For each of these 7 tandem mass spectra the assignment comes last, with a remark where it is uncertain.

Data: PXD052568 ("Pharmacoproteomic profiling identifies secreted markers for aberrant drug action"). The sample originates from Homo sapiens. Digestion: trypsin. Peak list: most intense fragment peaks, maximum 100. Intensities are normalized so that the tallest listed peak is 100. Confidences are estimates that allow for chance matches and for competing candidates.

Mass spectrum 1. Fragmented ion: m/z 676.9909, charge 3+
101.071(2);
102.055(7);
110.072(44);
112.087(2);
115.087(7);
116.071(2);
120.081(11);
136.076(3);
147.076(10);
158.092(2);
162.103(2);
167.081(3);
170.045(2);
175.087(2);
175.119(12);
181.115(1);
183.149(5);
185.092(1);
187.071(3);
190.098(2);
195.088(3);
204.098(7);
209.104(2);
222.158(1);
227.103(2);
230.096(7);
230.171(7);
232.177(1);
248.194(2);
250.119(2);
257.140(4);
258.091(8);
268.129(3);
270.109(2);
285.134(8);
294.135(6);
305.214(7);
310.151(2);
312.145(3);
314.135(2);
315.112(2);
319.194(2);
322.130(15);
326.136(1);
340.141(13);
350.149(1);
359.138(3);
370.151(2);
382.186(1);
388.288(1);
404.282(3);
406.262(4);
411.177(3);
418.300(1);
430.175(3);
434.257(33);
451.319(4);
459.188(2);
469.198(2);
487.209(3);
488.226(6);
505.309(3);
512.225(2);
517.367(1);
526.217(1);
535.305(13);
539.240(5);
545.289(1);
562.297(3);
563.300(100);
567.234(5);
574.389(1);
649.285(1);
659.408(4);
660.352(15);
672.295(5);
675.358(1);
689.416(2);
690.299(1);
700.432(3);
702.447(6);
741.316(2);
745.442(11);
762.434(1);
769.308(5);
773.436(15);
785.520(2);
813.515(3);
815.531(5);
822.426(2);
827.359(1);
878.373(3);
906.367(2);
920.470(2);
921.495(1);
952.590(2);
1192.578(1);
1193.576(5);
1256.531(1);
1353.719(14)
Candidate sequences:
1. (tmtpro)-EEPIPC(cam)TAHW(ox)HFGQ, moderate
Precursor neutral mass: 2027.951 Da
What each peak is: 101.07 immonium Q, 102.06 immonium E, 110.07 immonium H, 120.08 immonium F, 147.08 y1, 187.07 y2-NH3, 204.10 y2, 209.10 int. AH, 227.10 int. EP, 230.10 int. PC(cam)-CO, 257.14 int. HF-CO, 258.09 int. PC(cam), 285.13 int. HF, 305.21 whole tag, 310.15 int. TAH, 312.15 int. HW(ox)-CO, 340.14 int. HW(ox), 359.14 int. PC(cam)T, 406.26 a1, 411.18 int. AHW(ox), 430.18 int. PC(cam)TA, 434.26 b1, 487.21 int. W(ox)HF, 488.23 y4, 512.23 int. TAHW(ox), 535.31 a2, 545.29 b2-H2O, 563.30 b2, 567.23 int. PC(cam)TAH, 660.35 b3, 690.30 y5, 745.44 a4, 769.31 int. PC(cam)TAHW(ox), 773.44 b4, 827.36 y6, 1256.53 y10

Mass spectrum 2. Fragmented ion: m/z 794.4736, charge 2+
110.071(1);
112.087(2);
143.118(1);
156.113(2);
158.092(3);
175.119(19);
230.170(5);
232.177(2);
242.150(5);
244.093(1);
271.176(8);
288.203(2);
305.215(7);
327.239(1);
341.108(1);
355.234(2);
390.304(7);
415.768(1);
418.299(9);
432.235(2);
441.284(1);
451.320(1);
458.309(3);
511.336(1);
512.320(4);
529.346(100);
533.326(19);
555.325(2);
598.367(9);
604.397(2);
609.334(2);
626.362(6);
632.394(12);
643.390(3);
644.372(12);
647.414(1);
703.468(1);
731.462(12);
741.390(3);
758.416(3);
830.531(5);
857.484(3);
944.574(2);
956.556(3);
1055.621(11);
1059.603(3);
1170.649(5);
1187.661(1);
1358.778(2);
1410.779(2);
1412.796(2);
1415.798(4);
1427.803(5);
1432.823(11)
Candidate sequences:
1. (tmtpro)-IDVVVNN(deam)AGILR, very high
Precursor neutral mass: 1586.933 Da
What each peak is: 112.09 immonium R-NH3, 158.09 y1-NH3, 175.12 y1, 242.15 int. AGI, 244.09 int. N(deam)AG, 271.18 y2-NH3, 288.20 y2, 305.22 whole tag, 355.23 int. AGIL, 390.30 a1, 418.30 b1, 441.28 y4-NH3, 458.31 y4, 512.32 y5-NH3, 529.35 y5, 533.33 b2, 604.40 a3, 632.39 b3, 644.37 y6, 703.47 a4, 731.46 b4, 741.39 y7-NH3, 758.42 y7, 830.53 b5, 857.48 y8, 944.57 b6, 956.56 y9, 1055.62 y10, 1059.60 b7, 1170.65 y11, 1187.66 b9

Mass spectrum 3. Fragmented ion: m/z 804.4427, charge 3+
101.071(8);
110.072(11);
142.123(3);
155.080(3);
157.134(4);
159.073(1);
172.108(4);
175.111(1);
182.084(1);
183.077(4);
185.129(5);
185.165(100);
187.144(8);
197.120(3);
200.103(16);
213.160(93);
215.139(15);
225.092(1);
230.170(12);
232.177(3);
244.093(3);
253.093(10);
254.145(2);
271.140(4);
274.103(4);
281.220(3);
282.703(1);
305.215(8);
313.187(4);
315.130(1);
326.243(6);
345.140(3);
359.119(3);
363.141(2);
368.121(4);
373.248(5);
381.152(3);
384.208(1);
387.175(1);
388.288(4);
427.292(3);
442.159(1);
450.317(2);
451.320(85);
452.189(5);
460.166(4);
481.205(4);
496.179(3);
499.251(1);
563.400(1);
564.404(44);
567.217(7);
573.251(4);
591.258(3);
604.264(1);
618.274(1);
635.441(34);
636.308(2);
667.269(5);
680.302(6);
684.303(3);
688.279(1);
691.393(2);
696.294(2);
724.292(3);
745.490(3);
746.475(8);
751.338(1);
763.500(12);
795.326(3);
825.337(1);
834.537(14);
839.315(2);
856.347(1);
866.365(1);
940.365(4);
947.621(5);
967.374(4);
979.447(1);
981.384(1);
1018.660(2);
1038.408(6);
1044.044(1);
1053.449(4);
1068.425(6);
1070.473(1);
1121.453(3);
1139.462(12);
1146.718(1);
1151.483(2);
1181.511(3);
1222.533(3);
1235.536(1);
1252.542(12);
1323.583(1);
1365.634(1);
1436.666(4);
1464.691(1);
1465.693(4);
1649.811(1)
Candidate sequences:
1. IVITGDADIDHDQALAQAIK(tmtpro), very high
Precursor neutral mass: 2410.306 Da
What each peak is: 101.07 immonium Q, 110.07 immonium H, 157.13 int. AL-CO, 172.11 int. QA-CO, 185.13 int. AL, 185.17 a2, 187.14 int. IT-CO, 200.10 int. QA, 213.16 b2, 215.14 int. IT, 244.09 int. DQ, 253.09 int. DH, 271.14 int. AQA, 274.10 int. TGD, 282.70 y2++, 305.22 whole tag, 313.19 int. QAL, 315.13 int. DQA, 326.24 b3, 345.14 int. TGDA, 359.12 int. GDAD, 368.12 int. DHD, 381.15 int. HDQ, 427.29 b4, 451.32 y1, 452.19 int. HDQA, 481.21 int. DIDH, 496.18 int. DHDQ, 564.40 y2, 635.44 y3, 691.39 y10-NH3++, 745.49 y4-H2O, 746.48 y4-NH3, 763.50 y4, 834.54 y5, 947.62 y6, 1018.66 y7, 1146.72 y8, 1464.69 b14

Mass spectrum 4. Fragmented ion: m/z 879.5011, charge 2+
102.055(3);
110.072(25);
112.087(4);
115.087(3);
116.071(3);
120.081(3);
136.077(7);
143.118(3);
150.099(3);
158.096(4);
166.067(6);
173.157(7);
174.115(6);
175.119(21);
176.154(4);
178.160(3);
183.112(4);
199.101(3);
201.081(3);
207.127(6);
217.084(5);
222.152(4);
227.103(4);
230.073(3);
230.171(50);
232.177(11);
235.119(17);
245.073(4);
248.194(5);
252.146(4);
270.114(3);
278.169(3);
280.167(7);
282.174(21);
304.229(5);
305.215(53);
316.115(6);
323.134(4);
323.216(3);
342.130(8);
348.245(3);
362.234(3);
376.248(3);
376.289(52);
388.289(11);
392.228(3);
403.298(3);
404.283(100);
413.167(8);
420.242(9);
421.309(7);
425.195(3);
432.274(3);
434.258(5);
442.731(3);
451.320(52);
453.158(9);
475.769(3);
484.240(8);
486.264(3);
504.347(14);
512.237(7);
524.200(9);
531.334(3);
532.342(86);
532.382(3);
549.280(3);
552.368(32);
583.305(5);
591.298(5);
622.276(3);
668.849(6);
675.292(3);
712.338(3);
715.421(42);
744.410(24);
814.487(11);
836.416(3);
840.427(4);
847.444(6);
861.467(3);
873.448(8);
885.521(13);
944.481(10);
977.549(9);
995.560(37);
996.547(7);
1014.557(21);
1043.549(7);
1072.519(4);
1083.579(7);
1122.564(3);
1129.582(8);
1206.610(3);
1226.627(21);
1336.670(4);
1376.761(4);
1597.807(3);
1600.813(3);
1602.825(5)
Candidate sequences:
1. (tmtpro)-VQPN(deam)EAVYTK(tmtpro), very high
Precursor neutral mass: 1756.988 Da
What each peak is: 136.08 immonium Y, 245.07 int. N(deam)E, 376.29 a1, 404.28 b1, 434.26 y5-H2O++, 451.32 y1, 504.35 a2, 532.34 b2, 552.37 y2, 668.85 y9-H2O++, 675.29 int. PN(deam)EAVY, 715.42 y3, 744.41 b4, 814.49 y4, 873.45 b5, 885.52 y5, 944.48 b6, 996.55 y6-H2O, 1014.56 y6, 1043.55 b7, 1129.58 y7, 1206.61 b8, 1226.63 y8, 1336.67 y9-H2O

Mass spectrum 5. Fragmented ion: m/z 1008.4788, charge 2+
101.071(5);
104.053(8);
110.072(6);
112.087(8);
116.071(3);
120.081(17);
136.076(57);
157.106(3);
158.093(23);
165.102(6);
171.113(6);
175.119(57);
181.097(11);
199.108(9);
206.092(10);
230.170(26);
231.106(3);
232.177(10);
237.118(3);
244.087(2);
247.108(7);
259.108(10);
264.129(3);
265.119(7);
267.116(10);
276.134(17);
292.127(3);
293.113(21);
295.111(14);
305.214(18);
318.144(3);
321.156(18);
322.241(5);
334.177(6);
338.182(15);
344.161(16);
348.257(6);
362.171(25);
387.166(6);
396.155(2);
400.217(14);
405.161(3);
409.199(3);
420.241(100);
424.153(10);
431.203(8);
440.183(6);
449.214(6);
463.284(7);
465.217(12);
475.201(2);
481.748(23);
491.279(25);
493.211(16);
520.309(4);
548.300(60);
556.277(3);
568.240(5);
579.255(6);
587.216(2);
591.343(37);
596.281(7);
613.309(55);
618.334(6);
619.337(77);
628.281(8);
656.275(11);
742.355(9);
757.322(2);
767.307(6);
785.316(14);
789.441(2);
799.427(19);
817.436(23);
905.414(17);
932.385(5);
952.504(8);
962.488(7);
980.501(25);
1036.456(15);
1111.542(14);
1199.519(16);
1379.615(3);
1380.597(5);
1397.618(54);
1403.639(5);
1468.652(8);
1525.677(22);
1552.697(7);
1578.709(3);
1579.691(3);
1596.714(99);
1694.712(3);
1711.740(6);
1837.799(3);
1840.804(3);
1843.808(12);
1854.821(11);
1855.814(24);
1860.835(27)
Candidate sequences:
1. (tmtpro)-DAGAPTYMYEFQYR, very high
Precursor neutral mass: 2014.943 Da
What each peak is: 101.07 immonium Q, 104.05 immonium M, 112.09 immonium R-NH3, 120.08 immonium F, 136.08 immonium Y, 158.09 y1-NH3, 171.11 int. PT-CO, 175.12 y1, 181.10 int. PT-H2O, 199.11 int. PT, 247.11 int. TY-H2O, 265.12 int. TY, 267.12 int. YM-CO, 276.13 int. FQ, 292.13 int. QY, 293.11 int. YE, 295.11 int. YM, 305.21 whole tag, 321.16 y2-NH3, 338.18 y2, 344.16 int. PTY-H2O, 362.17 int. PTY, 420.24 b1, 424.15 int. MYE, 440.18 int. YEF, 449.21 y3-NH3, 463.28 a2, 491.28 b2, 493.21 int. PTYM, 520.31 a3, 548.30 b3, 568.24 int. YEFQ, 587.22 int. YMYE, 591.34 a4, 596.28 y4-NH3, 613.31 y4, 619.34 b4, 656.28 int. PTYMY, 742.36 y5, 785.32 int. PTYMYE, 789.44 a6, 799.43 b6-H2O, 817.44 b6, 905.41 y6, 952.50 a7, 962.49 b7-H2O, 980.50 b7, 1036.46 y7, 1111.54 b8, 1199.52 y8, 1379.62 y10-H2O, 1380.60 y10-NH3, 1397.62 y10, 1403.64 b10, 1468.65 y11, 1525.68 y12, 1578.71 y13-H2O, 1579.69 y13-NH3, 1596.71 y13

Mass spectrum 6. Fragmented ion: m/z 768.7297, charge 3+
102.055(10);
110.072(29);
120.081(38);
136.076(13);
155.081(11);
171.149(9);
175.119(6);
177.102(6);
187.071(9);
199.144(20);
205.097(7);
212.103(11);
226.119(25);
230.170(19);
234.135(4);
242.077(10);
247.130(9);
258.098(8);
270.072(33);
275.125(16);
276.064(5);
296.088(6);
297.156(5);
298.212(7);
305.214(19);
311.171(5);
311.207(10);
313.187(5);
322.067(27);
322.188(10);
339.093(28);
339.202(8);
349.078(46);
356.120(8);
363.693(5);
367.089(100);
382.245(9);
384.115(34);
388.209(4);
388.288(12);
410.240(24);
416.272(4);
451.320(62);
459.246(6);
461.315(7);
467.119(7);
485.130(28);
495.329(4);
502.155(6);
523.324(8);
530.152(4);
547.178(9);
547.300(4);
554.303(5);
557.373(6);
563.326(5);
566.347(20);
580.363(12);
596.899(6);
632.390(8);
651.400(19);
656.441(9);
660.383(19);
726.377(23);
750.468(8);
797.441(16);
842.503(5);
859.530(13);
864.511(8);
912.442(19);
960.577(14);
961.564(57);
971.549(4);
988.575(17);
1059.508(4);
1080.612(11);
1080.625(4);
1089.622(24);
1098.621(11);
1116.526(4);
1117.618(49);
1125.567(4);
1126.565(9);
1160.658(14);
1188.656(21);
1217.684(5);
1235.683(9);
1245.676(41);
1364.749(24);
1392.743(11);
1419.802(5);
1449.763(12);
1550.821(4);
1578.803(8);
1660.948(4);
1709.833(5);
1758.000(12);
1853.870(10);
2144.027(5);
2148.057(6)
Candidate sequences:
1. (tmtpro)-RLVGEEEAGFGEC(cam)DK(tmtpro), very high
Precursor neutral mass: 2303.167 Da
Peptide ends: one end was not made by the enzyme
What each peak is: 102.06 immonium E, 120.08 immonium F, 305.21 whole tag, 363.69 y3++, 451.32 y1, 461.32 b1, 557.37 b2-NH3, 566.35 y2, 656.44 b3-NH3, 726.38 y3, 842.50 b5-NH3, 859.53 b5, 912.44 y5, 960.58 a6, 971.55 b6-NH3, 988.58 b6, 1059.51 y6, 1089.62 a7, 1116.53 y7, 1117.62 b7, 1160.66 a8, 1188.66 b8, 1217.68 a9, 1245.68 b9, 1364.75 a10, 1392.74 b10, 1449.76 b11, 1550.82 a12, 1578.80 b12, 1853.87 b14

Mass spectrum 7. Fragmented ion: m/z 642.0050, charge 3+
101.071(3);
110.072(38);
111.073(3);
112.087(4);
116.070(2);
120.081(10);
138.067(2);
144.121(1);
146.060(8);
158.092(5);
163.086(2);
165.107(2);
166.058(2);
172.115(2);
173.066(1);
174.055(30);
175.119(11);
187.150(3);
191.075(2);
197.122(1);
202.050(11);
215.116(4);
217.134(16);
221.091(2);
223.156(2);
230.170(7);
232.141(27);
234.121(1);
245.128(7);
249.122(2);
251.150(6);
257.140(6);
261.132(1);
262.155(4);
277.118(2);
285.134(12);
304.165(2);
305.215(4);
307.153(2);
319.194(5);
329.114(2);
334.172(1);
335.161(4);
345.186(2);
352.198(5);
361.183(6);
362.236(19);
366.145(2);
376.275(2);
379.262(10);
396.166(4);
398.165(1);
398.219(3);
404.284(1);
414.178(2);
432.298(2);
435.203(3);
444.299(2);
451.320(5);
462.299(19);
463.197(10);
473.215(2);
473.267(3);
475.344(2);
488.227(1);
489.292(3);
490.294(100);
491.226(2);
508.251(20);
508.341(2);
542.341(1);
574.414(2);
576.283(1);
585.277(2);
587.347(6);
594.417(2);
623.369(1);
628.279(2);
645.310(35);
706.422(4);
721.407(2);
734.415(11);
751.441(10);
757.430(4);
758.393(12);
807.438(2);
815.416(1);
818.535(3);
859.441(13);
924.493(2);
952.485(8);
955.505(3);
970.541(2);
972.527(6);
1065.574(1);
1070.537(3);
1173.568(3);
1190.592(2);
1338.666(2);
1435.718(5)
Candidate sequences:
1. (tmtpro)-GQPFW(diox)LTLHFEGR, high
Precursor neutral mass: 1922.993 Da
What each peak is: 101.07 immonium Q, 110.07 immonium H, 111.07 immonium H iso1, 112.09 immonium R-NH3, 120.08 immonium F, 158.09 y1-NH3, 175.12 y1, 215.12 y2-NH3, 217.13 int. PF-CO, 223.16 int. LH-CO, 232.14 y2, 245.13 int. PF, 249.12 int. FE-CO, 251.15 int. LH, 257.14 int. HF-CO, 277.12 int. FE, 285.13 int. HF, 305.22 whole tag, 352.20 int. TLH, 361.18 y3, 362.24 b1, 366.15 int. FW(diox), 396.17 int. HFE-H2O, 398.22 int. LHF, 414.18 int. HFE, 462.30 a2, 463.20 int. PFW(diox), 473.27 b2-NH3, 490.29 b2, 491.23 y4-NH3, 508.25 y4, 576.28 int. PFW(diox)L, 587.35 b3, 628.28 y5-NH3, 645.31 y5, 706.42 a4, 734.42 b4, 758.39 y6, 859.44 y7, 924.49 a5, 952.49 b5, 955.51 y8-NH3, 972.53 y8, 1065.57 b6, 1173.57 y9-NH3, 1190.59 y9